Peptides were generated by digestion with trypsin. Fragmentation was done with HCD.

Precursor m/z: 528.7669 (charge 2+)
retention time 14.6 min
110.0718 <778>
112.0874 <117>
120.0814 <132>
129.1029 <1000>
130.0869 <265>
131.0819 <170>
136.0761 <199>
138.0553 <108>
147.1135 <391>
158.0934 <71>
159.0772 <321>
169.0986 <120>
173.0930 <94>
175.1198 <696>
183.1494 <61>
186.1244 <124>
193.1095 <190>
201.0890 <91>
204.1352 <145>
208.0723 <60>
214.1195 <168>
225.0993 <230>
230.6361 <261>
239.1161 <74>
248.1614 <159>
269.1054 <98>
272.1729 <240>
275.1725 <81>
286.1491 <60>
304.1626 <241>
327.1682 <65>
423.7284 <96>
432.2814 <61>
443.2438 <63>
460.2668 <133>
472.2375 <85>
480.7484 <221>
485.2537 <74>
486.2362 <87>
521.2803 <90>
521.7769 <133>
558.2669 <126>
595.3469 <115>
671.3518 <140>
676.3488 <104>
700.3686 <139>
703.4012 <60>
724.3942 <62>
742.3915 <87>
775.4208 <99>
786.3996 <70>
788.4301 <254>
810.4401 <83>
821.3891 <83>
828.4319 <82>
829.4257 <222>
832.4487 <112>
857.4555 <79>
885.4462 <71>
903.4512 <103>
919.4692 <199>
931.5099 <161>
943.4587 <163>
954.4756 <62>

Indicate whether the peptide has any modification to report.
Modifications to report: none.

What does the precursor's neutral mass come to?
1055.519 Da. Working: subtract the proton mass 1.00728 from the m/z, then multiply by 2.

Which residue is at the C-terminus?
K, lysine.

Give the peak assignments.
147.1135 [y1 +K], 204.1352 [y2 +G], 703.4012 [y6], 832.4487 [y7 +E], 919.4692 [y8 +S], 225.0993 [b2 +HS], 129.1029 [y1-H2O], 130.0869 [y1-NH3], 186.1244 [y2-H2O], 110.0718 [imm H]

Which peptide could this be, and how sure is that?
HSEIKEEGK (highly likely, 85%) / other (less likely, 15%)

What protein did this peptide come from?
Uncharacterized protein (CFC21_106702, A0A9R1MEK6), residues 833 to 841.